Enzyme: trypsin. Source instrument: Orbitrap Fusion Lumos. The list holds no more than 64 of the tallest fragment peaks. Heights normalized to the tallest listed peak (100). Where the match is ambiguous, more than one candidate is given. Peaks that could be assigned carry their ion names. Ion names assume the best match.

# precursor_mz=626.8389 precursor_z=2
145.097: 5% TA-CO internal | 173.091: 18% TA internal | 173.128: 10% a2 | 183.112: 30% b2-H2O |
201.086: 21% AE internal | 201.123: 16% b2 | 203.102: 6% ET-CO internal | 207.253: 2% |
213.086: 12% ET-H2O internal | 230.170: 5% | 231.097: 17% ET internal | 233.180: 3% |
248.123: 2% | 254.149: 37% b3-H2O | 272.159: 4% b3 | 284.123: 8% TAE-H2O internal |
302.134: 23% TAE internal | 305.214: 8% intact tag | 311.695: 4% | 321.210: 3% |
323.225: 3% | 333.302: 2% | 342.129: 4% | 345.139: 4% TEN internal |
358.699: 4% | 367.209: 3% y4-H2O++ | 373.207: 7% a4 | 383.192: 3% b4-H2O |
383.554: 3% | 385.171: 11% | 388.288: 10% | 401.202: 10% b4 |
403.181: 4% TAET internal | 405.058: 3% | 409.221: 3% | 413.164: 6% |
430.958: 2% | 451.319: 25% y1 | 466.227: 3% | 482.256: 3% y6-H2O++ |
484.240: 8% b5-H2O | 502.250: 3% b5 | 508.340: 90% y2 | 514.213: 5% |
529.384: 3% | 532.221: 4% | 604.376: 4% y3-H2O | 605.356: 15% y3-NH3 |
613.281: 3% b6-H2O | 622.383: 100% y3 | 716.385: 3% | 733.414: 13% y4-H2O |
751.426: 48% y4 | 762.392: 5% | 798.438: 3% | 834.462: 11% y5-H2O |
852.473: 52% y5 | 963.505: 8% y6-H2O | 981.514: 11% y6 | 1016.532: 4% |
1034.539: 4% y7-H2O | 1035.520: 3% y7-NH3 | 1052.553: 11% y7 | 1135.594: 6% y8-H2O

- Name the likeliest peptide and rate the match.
  1) VTAETENGK[TMTpro] (prob. 99%)

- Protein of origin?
  Myosin-6 (Myh6, Q02566), residues 59 to 67 (shared; other genes: 1).

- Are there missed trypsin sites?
  None.